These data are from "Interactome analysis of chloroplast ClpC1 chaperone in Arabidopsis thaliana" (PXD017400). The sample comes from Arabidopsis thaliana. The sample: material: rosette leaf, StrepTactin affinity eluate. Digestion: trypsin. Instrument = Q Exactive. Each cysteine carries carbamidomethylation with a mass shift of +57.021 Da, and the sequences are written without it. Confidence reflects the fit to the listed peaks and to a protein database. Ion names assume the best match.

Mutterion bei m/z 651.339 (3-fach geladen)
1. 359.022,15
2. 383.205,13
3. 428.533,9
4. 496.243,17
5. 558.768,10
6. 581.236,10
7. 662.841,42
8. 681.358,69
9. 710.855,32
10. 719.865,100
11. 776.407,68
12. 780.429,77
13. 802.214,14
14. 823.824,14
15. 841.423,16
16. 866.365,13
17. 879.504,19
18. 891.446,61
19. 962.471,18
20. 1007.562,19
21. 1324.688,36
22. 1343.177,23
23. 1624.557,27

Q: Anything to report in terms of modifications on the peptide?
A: Nope.

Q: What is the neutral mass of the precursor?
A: Neutral mass: 1950.995 Da; formula: (m/z − 1.00728) × 3.

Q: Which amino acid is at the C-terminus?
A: Lysine, symbol K.

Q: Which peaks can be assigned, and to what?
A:
496.243 y4
681.358 y6 +GK
780.429 y7 +V
879.504 y8 +V
1007.562 y9 +Q
1324.688 y12 +STE
662.841 y12^2
719.865 y13^2 +N
776.407 y14^2 +I
891.446 y16^2 +TE
710.855 y13-H2O^2

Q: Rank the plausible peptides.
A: VATEINSTEQVVGKFDSK (very high)